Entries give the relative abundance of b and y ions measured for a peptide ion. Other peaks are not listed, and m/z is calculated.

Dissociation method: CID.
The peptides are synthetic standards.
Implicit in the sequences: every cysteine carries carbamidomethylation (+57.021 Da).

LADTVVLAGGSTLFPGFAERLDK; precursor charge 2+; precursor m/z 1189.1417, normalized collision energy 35
(500.271 4) (b(5)),
(531.325 4) (y(4)),
(599.340 8) (b(6)),
(660.367 3) (y(5)),
(697.377 1) (y(12)^2+),
(712.424 5) (b(7)),
(731.405 6) (y(6)),
(769.404 2) (y(14)^2+),
(783.461 5) (b(8)),
(833.433 3) (y(16)^2+),
(840.483 3) (b(9)),
(878.473 3) (y(7)),
(889.975 5) (y(17)^2+),
(897.504 5) (b(10)),
(935.495 6) (y(8)),
(939.510 11) (y(18)^2+),
(984.536 3) (b(11)),
(989.044 4) (y(19)^2+),
(1032.547 100) (y(9)),
(1039.568 29) (y(20)^2+),
(1058.575 1) (b(21)^2+),
(1085.584 3) (b(12)),
(1097.081 5) (y(21)^2+),
(1116.089 3) (b(22)^2+),
(1132.600 4) (y(22)^2+),
(1179.616 22) (y(10)),
(1198.668 1) (b(13)),
(1292.700 9) (y(11)),
(1345.736 6) (b(14)),
(1393.747 11) (y(12)),
(1480.779 9) (y(13)),
(1537.801 20) (y(14)),
(1594.822 55) (y(15)),
(1665.859 34) (y(16)),
(1778.944 19) (y(17)),
(1878.012 9) (y(18))

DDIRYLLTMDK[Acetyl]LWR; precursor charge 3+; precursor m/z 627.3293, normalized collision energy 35
(322.698 3) (y(4)^2+),
(344.145 3) (b(3)),
(361.198 100) (y(2)),
(380.211 5) (y(5)^2+),
(388.701 6) (b(6)^2+),
(445.243 10) (b(7)^2+),
(445.731 25) (y(6)^2+),
(474.282 32) (y(3)),
(495.766 19) (b(8)^2+),
(496.255 47) (y(7)^2+),
(500.246 3) (b(4)),
(552.797 17) (y(8)^2+),
(561.287 11) (b(9)^2+),
(609.339 6) (y(9)^2+),
(618.800 4) (b(10)^2+),
(644.388 16) (y(4)),
(663.310 3) (b(5)),
(690.871 1) (y(10)^2+),
(703.853 78) (b(11)^2+),
(759.415 56) (y(5)),
(760.395 82) (b(12)^2+),
(768.921 3) (y(11)^2+),
(776.394 19) (b(6)),
(825.463 5) (y(12)^2+),
(853.435 56) (b(13)^2+),
(889.478 31) (b(7)),
(890.455 32) (y(6)),
(990.525 18) (b(8)),
(991.503 25) (y(7)),
(1104.587 3) (y(8)),
(1121.566 4) (b(9)),
(1236.593 2) (b(10)),
(1406.698 3) (b(11)),
(1519.782 3) (b(12))

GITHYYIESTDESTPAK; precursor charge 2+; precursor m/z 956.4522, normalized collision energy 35
(315.203 14) (y(3)),
(409.219 12) (b(4)),
(416.250 6) (y(4)),
(503.282 6) (y(5)),
(572.283 41) (b(5)),
(632.325 19) (y(6)),
(705.315 1) (b(12)^2+),
(735.346 36) (b(6)),
(747.352 9) (y(7)),
(748.831 3) (b(13)^2+),
(752.346 1) (y(13)^2+),
(799.354 2) (b(14)^2+),
(820.876 31) (y(14)^2+),
(847.881 2) (b(15)^2+),
(848.400 61) (y(8)),
(871.399 36) (y(15)^2+),
(883.399 2) (b(16)^2+),
(935.432 48) (y(9)),
(977.473 26) (b(8)),
(1064.474 71) (y(10)),
(1165.552 3) (b(10)),
(1177.558 55) (y(11)),
(1280.579 17) (b(11)),
(1340.622 100) (y(12)),
(1409.622 12) (b(12)),
(1496.654 4) (b(13)),
(1503.685 49) (y(13)),
(1597.702 15) (b(14)),
(1640.744 3) (y(14)),
(1765.792 2) (b(16))

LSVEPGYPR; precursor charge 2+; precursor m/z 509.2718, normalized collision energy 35
(201.123 7) (b(2)),
(272.172 16) (y(2)),
(295.158 9) (y(5)^2+),
(300.192 3) (b(3)),
(409.214 11) (y(7)^2+),
(429.234 48) (b(4)),
(435.235 1) (y(3)),
(452.730 2) (y(8)^2+),
(492.257 3) (y(4)),
(589.309 100) (y(5)),
(718.352 25) (y(6)),
(746.372 13) (b(7)),
(817.420 24) (y(7)),
(904.452 4) (y(8))

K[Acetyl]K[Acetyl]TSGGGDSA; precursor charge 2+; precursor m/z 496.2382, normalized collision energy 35
(177.087 5) (y(2)),
(292.114 1) (y(3)),
(349.135 1) (y(4)),
(406.157 1) (y(5)),
(408.198 3) (b(8)^2+),
(442.266 12) (b(3)),
(451.714 100) (b(9)^2+),
(463.178 4) (y(6)),
(529.298 4) (b(4)),
(550.210 3) (y(7)),
(586.320 2) (b(5)),
(643.341 3) (b(6)),
(700.362 3) (b(7)),
(815.389 18) (b(8))

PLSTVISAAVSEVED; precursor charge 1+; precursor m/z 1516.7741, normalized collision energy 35
(498.292 4) (b(5)),
(578.230 3) (y(5)),
(611.376 24) (b(6)),
(698.408 9) (b(7)),
(769.445 13) (b(8)),
(819.373 6) (y(8)),
(840.483 45) (b(9)),
(906.405 7) (y(9)),
(939.551 94) (b(10)),
(1019.489 6) (y(10)),
(1026.583 22) (b(11)),
(1155.626 54) (b(12)),
(1219.605 1) (y(12)),
(1254.694 100) (b(13)),
(1306.637 2) (y(13)),
(1383.737 76) (b(14)),
(1419.721 2) (y(14))

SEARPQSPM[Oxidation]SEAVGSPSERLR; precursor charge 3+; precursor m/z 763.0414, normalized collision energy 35
(536.299 50) (y(10)^2+),
(922.452 100) (y(17)^2+)

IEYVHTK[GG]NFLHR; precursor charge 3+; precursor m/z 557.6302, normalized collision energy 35
(175.119 2) (y(1)),
(243.134 18) (b(2)),
(312.178 3) (y(2)),
(343.690 2) (y(5)^2+),
(406.197 4) (b(3)),
(425.262 4) (y(3)),
(464.759 3) (y(6)^2+),
(493.259 7) (b(7)^2+),
(505.266 2) (b(4)),
(515.283 7) (y(7)^2+),
(572.330 3) (y(4)),
(583.812 17) (y(8)^2+),
(623.814 2) (b(9)^2+),
(633.347 17) (y(9)^2+),
(642.325 5) (b(5)),
(680.356 2) (b(10)^2+),
(686.373 7) (y(5)),
(714.878 100) (y(10)^2+),
(743.372 3) (b(6)),
(748.886 3) (b(11)^2+),
(779.400 27) (y(11)^2+),
(985.510 1) (b(7))

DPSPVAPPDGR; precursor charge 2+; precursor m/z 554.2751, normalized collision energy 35
(213.087 7) (b(2)),
(232.140 13) (y(2)),
(271.140 4) (y(5)^2+),
(300.119 21) (b(3)),
(306.659 1) (y(6)^2+),
(356.193 2) (y(7)^2+),
(397.172 2) (b(4)),
(404.719 62) (y(8)^2+),
(444.220 2) (y(4)),
(448.235 45) (y(9)^2+),
(496.240 23) (b(5)),
(541.273 100) (y(5)),
(567.277 51) (b(6)),
(612.310 38) (y(6)),
(664.330 2) (b(7)),
(711.378 9) (y(7)),
(761.383 1) (b(8)),
(808.431 64) (y(8)),
(876.410 15) (b(9)),
(895.463 10) (y(9))

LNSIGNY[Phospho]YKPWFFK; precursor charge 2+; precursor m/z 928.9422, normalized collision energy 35
(294.181 7) (y(2)),
(315.166 5) (b(3)),
(428.250 2) (b(4)),
(441.250 14) (y(3)),
(599.315 2) (b(6)),
(615.781 1) (b(10)^2+),
(627.329 3) (y(4)),
(629.788 1) (y(8)^2+),
(686.810 4) (y(9)^2+),
(708.821 1) (b(11)^2+),
(715.321 44) (y(10)^2+),
(724.382 100) (y(5)),
(771.863 41) (y(11)^2+),
(782.355 2) (b(12)^2+),
(815.379 39) (y(12)^2+),
(842.344 9) (b(7)),
(852.477 17) (y(6)),
(855.889 8) (b(13)^2+),
(872.400 19) (y(13)^2+),
(1005.408 7) (b(8)),
(1015.540 21) (y(7)),
(1133.503 23) (b(9)),
(1230.555 2) (b(10)),
(1258.570 10) (y(8)),
(1372.613 9) (y(9)),
(1416.635 5) (b(11)),
(1429.634 42) (y(10)),
(1542.718 3) (y(11)),
(1563.703 9) (b(12)),
(1629.750 2) (y(12)),
(1710.772 2) (b(13))

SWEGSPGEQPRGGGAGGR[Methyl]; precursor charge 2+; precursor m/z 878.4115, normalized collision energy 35
(274.119 3) (b(2)),
(303.178 1) (y(3)),
(374.215 2) (y(4)),
(399.720 2) (y(9)^2+),
(403.161 1) (b(3)),
(431.236 2) (y(5)),
(463.749 22) (y(10)^2+),
(488.258 7) (y(6)),
(528.271 2) (y(11)^2+),
(545.279 14) (y(7)),
(547.215 1) (b(5)),
(556.781 3) (y(12)^2+),
(605.308 19) (y(13)^2+),
(606.276 2) (b(11)^2+),
(648.824 6) (y(14)^2+),
(677.335 100) (y(15)^2+),
(741.856 7) (y(16)^2+),
(798.433 9) (y(9)),
(830.332 5) (b(8)),
(834.896 6) (y(17)^2+),
(926.492 8) (y(10)),
(958.390 2) (b(9)),
(1209.608 3) (y(13)),
(1211.544 7) (b(11)),
(1268.565 4) (b(12)),
(1325.587 1) (b(13)),
(1453.646 3) (b(15)),
(1567.688 7) (b(17))